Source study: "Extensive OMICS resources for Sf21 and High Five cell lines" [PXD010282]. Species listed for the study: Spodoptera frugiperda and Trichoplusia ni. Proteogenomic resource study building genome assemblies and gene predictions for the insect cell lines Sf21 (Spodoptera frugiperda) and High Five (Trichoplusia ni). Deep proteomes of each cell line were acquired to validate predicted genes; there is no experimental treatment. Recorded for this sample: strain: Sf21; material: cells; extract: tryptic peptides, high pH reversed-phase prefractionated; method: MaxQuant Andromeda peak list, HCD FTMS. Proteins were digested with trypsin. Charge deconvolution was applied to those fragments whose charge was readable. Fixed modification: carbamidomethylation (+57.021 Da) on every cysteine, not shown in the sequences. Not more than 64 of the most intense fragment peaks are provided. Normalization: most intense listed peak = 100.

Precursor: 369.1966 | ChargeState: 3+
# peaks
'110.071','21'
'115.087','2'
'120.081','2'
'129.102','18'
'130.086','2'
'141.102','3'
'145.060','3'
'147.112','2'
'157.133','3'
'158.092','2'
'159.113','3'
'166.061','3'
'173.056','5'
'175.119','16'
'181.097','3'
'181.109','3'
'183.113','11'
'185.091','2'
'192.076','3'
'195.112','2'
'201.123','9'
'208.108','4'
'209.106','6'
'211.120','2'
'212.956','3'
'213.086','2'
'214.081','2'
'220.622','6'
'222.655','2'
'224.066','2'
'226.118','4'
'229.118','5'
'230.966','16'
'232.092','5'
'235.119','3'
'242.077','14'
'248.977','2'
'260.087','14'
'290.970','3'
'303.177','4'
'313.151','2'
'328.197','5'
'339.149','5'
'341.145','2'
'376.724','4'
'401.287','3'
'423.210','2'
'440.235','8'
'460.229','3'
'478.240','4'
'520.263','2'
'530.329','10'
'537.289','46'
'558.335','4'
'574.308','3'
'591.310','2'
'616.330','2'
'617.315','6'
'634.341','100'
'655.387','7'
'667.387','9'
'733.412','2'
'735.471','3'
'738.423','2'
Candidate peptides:
1) LDGSVPPHQR	99%
Chemical formula: C47H76N16O15
Calculated mass: 1104.5676 Da
Bonds covered: 7 of 9
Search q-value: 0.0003
Precursor neutral mass: 1104.568 Da
Order taken from the database: L1-D2, G3-S4
Peaks accounted for: 110.071 imm. H, 145.060 int. GS, 158.092 y(1)-NH3, 173.056 int. DG, 175.119 y(1), 195.112 int. PP, 201.123 a(2), 220.622 y(3)++, 229.118 b(2), 235.119 int. PH, 242.077 int. DGS-H2O, 260.087 int. DGS, 303.177 y(2), 423.210 y(3)-NH3, 440.235 y(3), 460.229 int. PPHQ, 520.263 y(4)-NH3, 537.289 y(4), 617.315 y(5)-NH3, 634.341 y(5), 733.412 y(6)